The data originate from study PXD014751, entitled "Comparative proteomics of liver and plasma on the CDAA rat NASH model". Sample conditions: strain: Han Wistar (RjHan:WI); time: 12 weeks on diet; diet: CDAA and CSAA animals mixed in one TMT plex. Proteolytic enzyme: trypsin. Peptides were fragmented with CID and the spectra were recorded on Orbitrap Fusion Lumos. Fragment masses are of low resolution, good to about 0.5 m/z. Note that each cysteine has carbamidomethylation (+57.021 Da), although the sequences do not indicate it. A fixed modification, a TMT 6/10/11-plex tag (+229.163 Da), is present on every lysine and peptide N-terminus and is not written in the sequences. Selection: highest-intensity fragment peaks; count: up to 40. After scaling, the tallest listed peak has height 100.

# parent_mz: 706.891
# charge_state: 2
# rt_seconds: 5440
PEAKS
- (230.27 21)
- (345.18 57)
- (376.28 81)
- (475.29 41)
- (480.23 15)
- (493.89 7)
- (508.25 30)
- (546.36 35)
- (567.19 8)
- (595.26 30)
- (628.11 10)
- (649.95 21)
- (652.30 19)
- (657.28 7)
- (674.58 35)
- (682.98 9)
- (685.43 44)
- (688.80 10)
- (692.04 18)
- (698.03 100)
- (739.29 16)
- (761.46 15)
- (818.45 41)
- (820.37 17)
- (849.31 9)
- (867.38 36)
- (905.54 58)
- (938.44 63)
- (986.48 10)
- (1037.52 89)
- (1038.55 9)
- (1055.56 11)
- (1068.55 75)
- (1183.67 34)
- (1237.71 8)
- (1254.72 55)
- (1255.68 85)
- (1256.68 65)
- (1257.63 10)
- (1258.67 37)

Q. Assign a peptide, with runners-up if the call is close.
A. DYSGSQAVK - 99%

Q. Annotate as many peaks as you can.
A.
b1 345.18
y1 376.28
y2 475.29
a2 480.23
b2 508.25
y3 546.36
a3 567.19
b3 595.26
b4 652.30
y4-NH3 657.28
y4 674.58
prec-H2O++ 698.03
b5 739.29
y5 761.46
y6 818.45
b6-H2O 849.31
b6 867.38
y7 905.54
b7 938.44
b8 1037.52
b8 isotope 1038.55
y8 1068.55

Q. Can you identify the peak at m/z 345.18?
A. m/z 345.18 is labelled b1, which refers to the first residue (D), charge 1+.

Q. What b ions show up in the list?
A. b1, b2, b3, b4, b5, b6, b7 and b8.